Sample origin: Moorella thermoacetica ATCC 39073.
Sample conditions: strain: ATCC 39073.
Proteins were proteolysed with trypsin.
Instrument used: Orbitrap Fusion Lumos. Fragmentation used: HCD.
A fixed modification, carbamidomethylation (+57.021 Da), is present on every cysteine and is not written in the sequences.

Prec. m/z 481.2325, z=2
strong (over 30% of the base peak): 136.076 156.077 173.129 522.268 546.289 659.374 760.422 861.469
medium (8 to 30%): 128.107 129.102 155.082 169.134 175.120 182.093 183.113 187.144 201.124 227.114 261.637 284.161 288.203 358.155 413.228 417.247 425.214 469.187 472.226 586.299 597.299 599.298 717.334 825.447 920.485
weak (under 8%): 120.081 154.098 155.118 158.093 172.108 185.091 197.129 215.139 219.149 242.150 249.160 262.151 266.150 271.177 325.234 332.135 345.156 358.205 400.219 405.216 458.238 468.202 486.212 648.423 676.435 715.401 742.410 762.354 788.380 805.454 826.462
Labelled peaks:
y(1) +H: 156.08
y(2) +A: 227.11
y(3) +M: 358.16
y(4) +Q: 486.21
y(5) +L: 599.30
y(6) +Y: 762.35
y(4)-H2O: 468.20
y(4)-NH3: 469.19
b(2)-H2O: 182.09
b(3)-H2O: 345.16
b(4)-H2O: 458.24
b(5)-H2O: 586.30
b(6)-H2O: 717.33
b(7)-H2O: 788.38
a(2): 172.11
prec-H2O²⁺: 472.23
internal YLQ: 405.22
Imm-Y: 136.08
Sequence: QAYLQMAH
How sure: very high
Calculated mass: 960.4487 Da; Mass error: +1.8 ppm; Intensity explained: 24%; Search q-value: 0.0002; Precursor neutral mass: 960.450 Da; Peptide ends: one end was not made by the enzyme; Order not fixed by the main ion series: Q1-A2